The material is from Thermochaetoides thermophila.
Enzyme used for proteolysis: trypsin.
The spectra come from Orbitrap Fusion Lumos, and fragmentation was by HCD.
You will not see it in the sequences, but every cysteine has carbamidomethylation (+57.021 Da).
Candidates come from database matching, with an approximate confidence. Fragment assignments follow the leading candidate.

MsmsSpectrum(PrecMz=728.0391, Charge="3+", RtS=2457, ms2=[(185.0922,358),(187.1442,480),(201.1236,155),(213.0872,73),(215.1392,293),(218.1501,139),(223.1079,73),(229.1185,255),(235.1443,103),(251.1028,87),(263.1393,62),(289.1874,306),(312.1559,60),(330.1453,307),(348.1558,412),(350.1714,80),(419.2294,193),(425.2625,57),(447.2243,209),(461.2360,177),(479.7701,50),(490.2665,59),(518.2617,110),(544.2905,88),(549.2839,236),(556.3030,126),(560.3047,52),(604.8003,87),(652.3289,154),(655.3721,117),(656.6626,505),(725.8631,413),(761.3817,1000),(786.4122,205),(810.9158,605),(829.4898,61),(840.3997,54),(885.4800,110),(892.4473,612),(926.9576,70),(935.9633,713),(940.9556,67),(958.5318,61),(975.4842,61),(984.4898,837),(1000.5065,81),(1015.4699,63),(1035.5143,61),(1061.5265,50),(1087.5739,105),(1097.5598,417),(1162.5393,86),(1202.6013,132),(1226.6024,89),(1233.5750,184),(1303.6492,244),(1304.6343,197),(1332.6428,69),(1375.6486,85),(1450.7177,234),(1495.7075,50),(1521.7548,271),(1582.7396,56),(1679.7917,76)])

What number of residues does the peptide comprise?
Peptide length = 20 residues.

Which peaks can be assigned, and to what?
218.1501 = y2, 289.1874 = y3, 461.2360 = y5, 560.3047 = y6, 829.4898 = y8, 958.5318 = y9, 479.7701 = y9²⁺, 1087.5739 = y10, 544.2905 = y10²⁺, 1202.6013 = y11, 1303.6492 = y12, 652.3289 = y12²⁺, 1450.7177 = y13, 725.8631 = y13²⁺, 1521.7548 = y14, 761.3817 = y14²⁺, 810.9158 = y15²⁺, 892.4473 = y16²⁺, 935.9633 = y17²⁺, 984.4898 = y18²⁺, 656.6626 = y18³⁺, 215.1392 = b2, 201.1236 = y2-NH3, 655.3721 = y7-H2O, 926.9576 = y17-H2O²⁺, 975.4842 = y18-H2O²⁺, 187.1442 = a2, 185.0922 = int. PS, 223.1079 = int. SY-CO, 235.1443 = int. YV-CO, 251.1028 = int. SY, 263.1393 = int. YV, 330.1453 = int. PSY-H2O, 348.1558 = int. PSY, 350.1714 = int. SYV, 419.2294 = int. VAFT, 447.2243 = int. PSYV, 518.2617 = int. PSYVA

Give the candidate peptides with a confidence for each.
ITPSYVAFTDEERLVGDAAK (prob. 99%)